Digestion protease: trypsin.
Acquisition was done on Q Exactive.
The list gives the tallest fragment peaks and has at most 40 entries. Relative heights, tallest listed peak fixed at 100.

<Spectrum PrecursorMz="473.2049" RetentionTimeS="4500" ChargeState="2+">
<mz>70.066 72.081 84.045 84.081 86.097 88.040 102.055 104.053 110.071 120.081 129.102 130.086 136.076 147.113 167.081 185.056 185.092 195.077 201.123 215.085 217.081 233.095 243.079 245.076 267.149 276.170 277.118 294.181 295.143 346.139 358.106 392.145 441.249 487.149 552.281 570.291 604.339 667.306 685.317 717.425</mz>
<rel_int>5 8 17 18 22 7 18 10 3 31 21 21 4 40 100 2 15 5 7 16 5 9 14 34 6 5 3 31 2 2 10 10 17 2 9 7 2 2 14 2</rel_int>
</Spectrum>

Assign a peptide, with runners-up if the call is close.
EMDEFFK (99%)

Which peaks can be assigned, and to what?
147.11,y_1
245.08,internal DE
120.08,Imm-F
294.18,y_2
129.10,y_1-H2O
130.09,y_1-NH3
84.08,Imm-K-NH3
102.06,a_1
84.05,Imm-E-H2O
441.25,y_3
685.32,y_5
243.08,b_2-H2O
104.05,Imm-M
392.15,internal DEF
358.11,b_3-H2O
552.28,y_4-H2O
233.10,a_2
88.04,Imm-D
570.29,y_4
267.15,internal FF-CO
217.08,internal DE-CO
276.17,y_2-H2O
277.12,internal EF
487.15,b_4-H2O
295.14,internal FF
667.31,y_5-H2O